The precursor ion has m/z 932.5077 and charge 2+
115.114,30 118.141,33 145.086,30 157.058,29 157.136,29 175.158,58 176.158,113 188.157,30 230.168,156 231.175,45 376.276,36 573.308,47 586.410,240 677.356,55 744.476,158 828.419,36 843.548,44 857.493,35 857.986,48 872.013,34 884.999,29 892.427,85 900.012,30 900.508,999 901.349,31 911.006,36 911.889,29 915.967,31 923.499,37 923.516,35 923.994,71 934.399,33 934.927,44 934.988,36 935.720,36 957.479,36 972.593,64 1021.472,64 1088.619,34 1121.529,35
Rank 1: (tmt)-M(ox)EVATDEVGTPIK(tmt), probability 0.90
Chemical formula: C75[13C]8H140N16[15N]2O27S
Intensity explained: 63%
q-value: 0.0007
Observed mass: 1863.001 Da
Peak assignments: intact tag 230.168; y1 376.276; y3 586.410; y5 744.476; y6 843.548; b6 892.427; parent-CH4SO 2+ 900.508; parent-H2O 2+ 923.499; parent-NH3 2+ 923.994; y7 972.593; b7 1021.472

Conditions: Experimental condition: organism: Haematococcus pluvialis; material: extracellular vesicles from culture medium; treatment: high light (350 µmol/m2/s) and sodium acetate (45 mM) stress; extract: exosome protein extraction kit, tryptic peptides; method: TMT labelling, HPLC fractionation, LC-MS/MS. Proteins were subjected to digestion with trypsin.